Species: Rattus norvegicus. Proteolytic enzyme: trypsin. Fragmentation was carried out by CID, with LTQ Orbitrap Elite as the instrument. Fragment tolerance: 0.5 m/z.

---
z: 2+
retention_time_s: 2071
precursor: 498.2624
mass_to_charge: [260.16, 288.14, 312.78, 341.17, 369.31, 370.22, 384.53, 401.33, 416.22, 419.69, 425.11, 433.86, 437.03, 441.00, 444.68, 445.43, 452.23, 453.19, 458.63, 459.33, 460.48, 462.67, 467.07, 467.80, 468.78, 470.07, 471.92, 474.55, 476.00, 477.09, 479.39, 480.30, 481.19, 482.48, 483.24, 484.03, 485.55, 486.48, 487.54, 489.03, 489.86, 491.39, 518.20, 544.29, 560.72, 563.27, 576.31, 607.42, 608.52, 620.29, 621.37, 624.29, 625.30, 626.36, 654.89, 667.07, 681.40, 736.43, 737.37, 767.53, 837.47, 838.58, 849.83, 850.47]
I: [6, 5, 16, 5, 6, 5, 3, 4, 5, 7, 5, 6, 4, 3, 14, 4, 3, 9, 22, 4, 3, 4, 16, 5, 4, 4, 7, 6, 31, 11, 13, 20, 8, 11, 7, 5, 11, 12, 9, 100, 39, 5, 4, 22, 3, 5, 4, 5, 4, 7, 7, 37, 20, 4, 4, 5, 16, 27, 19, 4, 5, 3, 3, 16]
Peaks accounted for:
288.14  y2 +LR
401.33  y3 +L
736.43  y6 +DGY
837.47  y7 +T
260.16  b2 +[+57.0215]-TT
489.03  precursor-18^2
838.58  y7 isotope
First choice: [+57.0215]-TTDGYLLR 45%
Measured neutral mass: 994.510 Da